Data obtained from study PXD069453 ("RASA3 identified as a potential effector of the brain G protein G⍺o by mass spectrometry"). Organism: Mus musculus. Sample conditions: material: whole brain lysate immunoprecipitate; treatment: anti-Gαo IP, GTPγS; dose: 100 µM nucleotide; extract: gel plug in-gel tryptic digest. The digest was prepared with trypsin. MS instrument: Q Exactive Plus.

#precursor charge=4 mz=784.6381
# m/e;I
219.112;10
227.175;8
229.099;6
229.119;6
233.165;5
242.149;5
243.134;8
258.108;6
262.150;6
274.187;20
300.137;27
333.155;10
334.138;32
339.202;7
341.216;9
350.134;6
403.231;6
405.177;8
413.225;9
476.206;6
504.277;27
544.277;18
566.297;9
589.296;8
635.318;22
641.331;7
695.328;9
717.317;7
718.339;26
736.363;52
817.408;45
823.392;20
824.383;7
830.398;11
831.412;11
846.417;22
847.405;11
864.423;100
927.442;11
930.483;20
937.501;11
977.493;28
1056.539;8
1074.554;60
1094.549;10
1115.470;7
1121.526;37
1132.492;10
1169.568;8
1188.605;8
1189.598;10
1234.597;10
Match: AFADALEVIPMALSENSGMNPIQTMTEVR (confident)
Modifications: none
Mass error: +4.7 ppm
Taxon: Mus musculus
Precursor neutral mass: 3134.523 Da
Residues the ladder does not order: A1-F2, A3-D4, A5-L6, P10-M19, P21-I22, V28-R29
Interpreted peaks: y2 (274.187), y3 (403.231), y4 (504.277), y5 (635.318), y6 (736.363), y7 (864.423), y9 (1074.554), y10 (1188.605), b2 (219.112), b4 (405.177), b6 (589.296), b7 (718.339), b8 (817.408), b9 (930.483), y7-H2O (846.417), y7-NH3 (847.405), y9-H2O (1056.539), int PM (229.099), int EV (229.119), int IQ (242.149), int LE (243.134), int ADA (258.108), int PMA (300.137), int FAD (334.138), int PIQ (339.202), y10+i (1189.598)